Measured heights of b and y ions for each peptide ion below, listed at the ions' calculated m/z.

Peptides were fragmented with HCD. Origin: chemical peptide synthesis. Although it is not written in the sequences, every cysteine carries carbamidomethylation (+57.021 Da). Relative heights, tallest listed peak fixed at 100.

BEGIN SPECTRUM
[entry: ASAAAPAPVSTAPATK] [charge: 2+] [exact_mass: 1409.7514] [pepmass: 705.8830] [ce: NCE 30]
mz	Rel. Int.	ion
1181.652	3	y13
1110.615	9	y12
1039.578	100	y11
942.525	6	y10
871.488	30	y9
675.367	12	y7
555.811	5	y12 2+
540.278	3	b7
520.293	16	y11 2+
487.287	3	y5
469.241	6	b6
436.248	32	y9 2+
416.250	18	y4
372.188	21	b5
301.151	42	b4
248.160	33	y2
230.114	17	b3
159.076	6	b2
147.113	12	y1
END SPECTRUM

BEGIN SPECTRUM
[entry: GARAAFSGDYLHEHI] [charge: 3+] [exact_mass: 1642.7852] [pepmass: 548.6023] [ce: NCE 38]
mz	Rel. Int.	ion
1375.639	3	b13
1109.537	17	b11
1070.490	3	y9
996.453	19	b10
983.458	4	y8
926.437	3	y7
833.390	100	b9
811.410	6	y6
756.853	3	b14 2+
718.363	12	b8
688.323	8	b13 2+
680.320	3	y12 2+
661.342	7	b7
648.346	16	y5
623.802	9	b12 2+
574.310	36	b6
535.749	2	y9 2+
535.262	38	y4
492.233	2	y8 2+
463.722	2	y7 2+
427.241	38	b5
417.199	3	b9 2+
406.208	3	y6 2+
398.203	18	y3
359.685	2	b8 2+
356.204	6	b4
331.174	4	b7 2+
324.677	5	y5 2+
287.658	1	b6 2+
285.167	9	b3
269.161	52	y2
268.135	14	y4 2+
214.124	2	b5 2+
132.102	14	y1
129.066	3	b2
END SPECTRUM

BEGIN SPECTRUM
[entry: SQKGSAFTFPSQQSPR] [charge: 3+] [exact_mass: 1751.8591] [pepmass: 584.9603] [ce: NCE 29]
mz	Rel. Int.	ion
1047.522	2	y9
954.468	10	b9
946.474	7	y8
807.400	17	b8
799.406	100	y7
769.392	2	y14 2+
706.352	9	b7
702.353	27	y6
615.321	11	y5
559.283	5	b6
487.262	9	y4
477.738	1	b9 2+
473.741	8	y8 2+
404.203	4	b8 2+
401.214	5	b4
400.206	59	y7 2+
359.204	6	y3
353.680	1	b7 2+
351.680	1	y6 2+
344.193	2	b3
308.164	1	y5 2+
272.172	4	y2
216.098	4	b2
175.119	1	y1
END SPECTRUM

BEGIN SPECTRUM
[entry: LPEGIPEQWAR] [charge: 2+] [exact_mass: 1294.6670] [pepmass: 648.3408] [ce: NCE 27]
mz	Rel. Int.	ion
1182.590	3	y10
1085.537	16	y9
1050.526	1	b9
956.495	15	y8
899.473	3	y7
864.446	1	b8
786.389	100	y6
689.337	2	y5
607.345	1	b6
591.799	43	y10 2+
560.294	3	y4
543.272	1	y9 2+
510.292	21	b5
450.240	1	y7 2+
432.235	2	y3
397.208	27	b4
393.698	4	y6 2+
340.187	5	b3
246.156	1	y2
211.144	8	b2
175.119	3	y1
END SPECTRUM

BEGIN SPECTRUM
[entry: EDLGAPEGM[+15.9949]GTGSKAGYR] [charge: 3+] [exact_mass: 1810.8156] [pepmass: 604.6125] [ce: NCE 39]
mz	Rel. Int.	ion
1229.558	12	y12
1100.515	29	y11
1043.494	6	y10
896.458	100	y9
839.437	30	y8
738.389	74	y7
727.838	4	y15 2+
699.328	6	y14 2+
681.368	20	y6
663.809	96	y13 2+
615.283	26	y12 2+
594.336	22	y5
583.272	36	b6
550.761	40	y11 2+
522.251	7	y10 2+
486.219	4	b5
466.241	54	y4
448.733	22	y9 2+
420.222	10	y8 2+
415.182	7	b4
395.204	33	y3
369.698	7	y7 2+
358.161	4	b3
341.188	3	y6 2+
338.182	7	y2
245.077	79	b2
175.119	31	y1
END SPECTRUM